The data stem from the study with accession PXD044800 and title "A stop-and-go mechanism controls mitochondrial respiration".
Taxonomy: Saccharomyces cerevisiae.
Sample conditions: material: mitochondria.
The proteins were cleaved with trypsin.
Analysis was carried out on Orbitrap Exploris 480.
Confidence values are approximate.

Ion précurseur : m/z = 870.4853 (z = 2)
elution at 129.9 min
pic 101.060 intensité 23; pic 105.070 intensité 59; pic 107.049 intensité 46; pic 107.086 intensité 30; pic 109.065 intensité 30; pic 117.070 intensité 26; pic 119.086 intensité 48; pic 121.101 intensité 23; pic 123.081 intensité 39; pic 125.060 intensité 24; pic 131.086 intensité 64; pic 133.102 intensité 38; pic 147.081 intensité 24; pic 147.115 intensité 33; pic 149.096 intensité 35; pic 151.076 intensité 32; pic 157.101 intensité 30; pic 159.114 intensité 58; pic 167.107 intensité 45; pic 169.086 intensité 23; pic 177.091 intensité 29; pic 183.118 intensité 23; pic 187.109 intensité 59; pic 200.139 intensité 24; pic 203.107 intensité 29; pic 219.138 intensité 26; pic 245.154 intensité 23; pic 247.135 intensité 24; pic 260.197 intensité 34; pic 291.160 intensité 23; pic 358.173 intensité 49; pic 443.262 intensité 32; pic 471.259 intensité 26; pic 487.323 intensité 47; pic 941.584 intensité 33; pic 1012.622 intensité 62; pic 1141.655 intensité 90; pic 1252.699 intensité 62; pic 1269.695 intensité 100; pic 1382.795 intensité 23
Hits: {"SVGNIQEANNLLNIIK": "99%"}
Modified residues: none
Monoisotopic mass: 1738.9577 Da
Error: -1.0 ppm
Matched intensity: 46%
Source protein: Small ribosomal subunit protein bS1m (MRP51, Q02950)
Location: 327-342
Organism: Saccharomyces cerevisiae
Neutral mass: 1738.956 Da
Cleavage: one end was not made by the enzyme
Fragment matches:
147.115 y1
159.114 a2
187.109 b2
260.197 y2
358.173 b4
443.262 a5
471.259 b5
487.323 y4
941.584 y8
1012.622 y9
1141.655 y10
1252.699 y11-NH3
1269.695 y11
1382.795 y12